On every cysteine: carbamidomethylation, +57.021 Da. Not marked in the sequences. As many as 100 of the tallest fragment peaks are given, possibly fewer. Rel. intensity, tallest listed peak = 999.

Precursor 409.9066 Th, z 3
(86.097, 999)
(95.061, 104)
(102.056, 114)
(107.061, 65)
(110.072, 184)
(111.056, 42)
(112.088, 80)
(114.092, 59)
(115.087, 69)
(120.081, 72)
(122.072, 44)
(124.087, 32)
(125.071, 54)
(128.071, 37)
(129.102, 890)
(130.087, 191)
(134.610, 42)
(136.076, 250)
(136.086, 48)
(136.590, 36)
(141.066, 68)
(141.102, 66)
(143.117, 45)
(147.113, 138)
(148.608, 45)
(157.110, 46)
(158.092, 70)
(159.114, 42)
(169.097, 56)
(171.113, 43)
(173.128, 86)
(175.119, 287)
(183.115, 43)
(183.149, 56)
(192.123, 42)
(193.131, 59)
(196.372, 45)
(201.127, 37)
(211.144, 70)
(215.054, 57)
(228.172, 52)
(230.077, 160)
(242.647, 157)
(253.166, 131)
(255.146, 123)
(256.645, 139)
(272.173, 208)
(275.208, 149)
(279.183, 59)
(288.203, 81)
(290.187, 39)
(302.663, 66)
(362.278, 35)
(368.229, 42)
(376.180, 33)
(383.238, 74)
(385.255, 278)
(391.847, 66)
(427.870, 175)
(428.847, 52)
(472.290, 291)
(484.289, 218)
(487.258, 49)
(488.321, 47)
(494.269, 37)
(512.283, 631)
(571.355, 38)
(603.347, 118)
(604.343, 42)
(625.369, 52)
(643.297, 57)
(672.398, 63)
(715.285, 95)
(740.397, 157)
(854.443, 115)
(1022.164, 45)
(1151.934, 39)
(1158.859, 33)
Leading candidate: (+26.02)-LRSEIDNVKK
Confidence in the match: highly likely, 90%
Modifications: an acetaldehyde adduct on the N-terminus | Share of listed intensity explained: 47% | Bond coverage: 8 of 9 | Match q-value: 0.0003 | From protein: Keratin, type II cytoskeletal 1 (KRT1, P04264) | Residues: 408-417 | Organism: Homo sapiens
Assigned peaks: immonium L/I (86.097), immonium E (102.056), immonium R-NH3 (112.088), y1-H2O (129.102), y1-NH3 (130.087), y1 (147.113), b2++ (148.608), b3++ (192.123), b4++ (256.645), y2 (275.208), b2-NH3 (279.183), b3 (383.238), a4 (484.289), y4 (488.321), b4-H2O (494.269), b4 (512.283), y5 (603.347), b5 (625.369), b6 (740.397), b7 (854.443)

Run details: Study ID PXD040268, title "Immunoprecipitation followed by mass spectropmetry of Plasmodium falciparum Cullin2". The sample was sourced from Plasmodium falciparum 3D7. Experimental condition: material: asexual blood-stage parasites (saponin-isolated); extract: anti-HA immunoprecipitate. Peptides were generated by digestion with trypsin. Instrument used: Q Exactive HF. Fragmentation used: HCD.